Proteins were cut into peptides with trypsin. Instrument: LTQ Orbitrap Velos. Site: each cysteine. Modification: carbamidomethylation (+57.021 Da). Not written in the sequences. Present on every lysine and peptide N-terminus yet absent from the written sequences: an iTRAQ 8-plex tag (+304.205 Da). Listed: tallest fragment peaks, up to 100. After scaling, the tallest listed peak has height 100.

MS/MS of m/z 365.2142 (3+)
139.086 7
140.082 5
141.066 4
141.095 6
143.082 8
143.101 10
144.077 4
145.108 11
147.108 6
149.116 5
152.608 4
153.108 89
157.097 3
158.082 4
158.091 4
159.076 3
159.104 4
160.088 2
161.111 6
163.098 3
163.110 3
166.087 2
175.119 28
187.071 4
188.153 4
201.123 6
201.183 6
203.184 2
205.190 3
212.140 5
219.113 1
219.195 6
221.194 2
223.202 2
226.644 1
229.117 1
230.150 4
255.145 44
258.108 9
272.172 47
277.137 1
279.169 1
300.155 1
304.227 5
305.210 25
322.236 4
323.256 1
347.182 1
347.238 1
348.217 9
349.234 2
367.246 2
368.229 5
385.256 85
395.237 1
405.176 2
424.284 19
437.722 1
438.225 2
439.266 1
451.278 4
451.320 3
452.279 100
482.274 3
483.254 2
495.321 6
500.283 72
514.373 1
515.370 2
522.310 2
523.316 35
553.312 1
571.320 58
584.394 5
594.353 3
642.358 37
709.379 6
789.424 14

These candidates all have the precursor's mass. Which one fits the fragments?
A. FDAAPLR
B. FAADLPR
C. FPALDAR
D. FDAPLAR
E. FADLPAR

Selected: B, FAADLPR.

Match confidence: secure
Labelled peaks: 143.082 AA internal; 158.091 y(1)-NH3; 159.076 AD-CO internal; 175.119 y(1); 187.071 AD internal; 201.123 DL-CO internal; 229.117 DL internal; 255.145 y(2)-NH3; 258.108 AAD internal; 272.172 y(2); 300.155 ADL internal; 305.210 cleaved tag; 367.246 y(3)-H2O; 368.229 y(3)-NH3; 385.256 y(3); 424.284 a(1); 452.279 b(1); 482.274 y(4)-H2O; 483.254 y(4)-NH3; 495.321 a(2); 500.283 y(4); 523.316 b(2); 553.312 y(5)-H2O; 571.320 y(5); 594.353 b(3); 642.358 y(6); 709.379 b(4)